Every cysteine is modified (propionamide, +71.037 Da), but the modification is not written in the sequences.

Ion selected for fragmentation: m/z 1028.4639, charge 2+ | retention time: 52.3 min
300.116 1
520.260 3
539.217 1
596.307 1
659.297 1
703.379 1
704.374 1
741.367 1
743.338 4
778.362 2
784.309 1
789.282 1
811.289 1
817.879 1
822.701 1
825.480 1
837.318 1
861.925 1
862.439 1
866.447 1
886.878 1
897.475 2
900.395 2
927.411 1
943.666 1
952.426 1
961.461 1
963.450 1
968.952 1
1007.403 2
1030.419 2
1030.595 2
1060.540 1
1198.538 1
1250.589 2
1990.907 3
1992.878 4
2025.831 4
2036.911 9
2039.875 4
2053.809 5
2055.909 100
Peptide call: MPAISDQDM[Oxidation]NAYLAEQSR
Match confidence: weak
Competing matches: none
Precursor neutral mass: 2054.913 Da
Peak labels:
parent: 2055.91
b7: 743.34
y6: 703.38
y10: 1198.54
y7: 866.45

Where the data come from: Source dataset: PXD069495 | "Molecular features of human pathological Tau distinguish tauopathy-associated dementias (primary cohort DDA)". The biological material was derived from Homo sapiens. Sample details: material: cerebral cortex; clinical group: Alzheimer disease; extract: sarkosyl-insoluble fraction. Digestion protease: trypsin. Recorded on timsTOF Pro.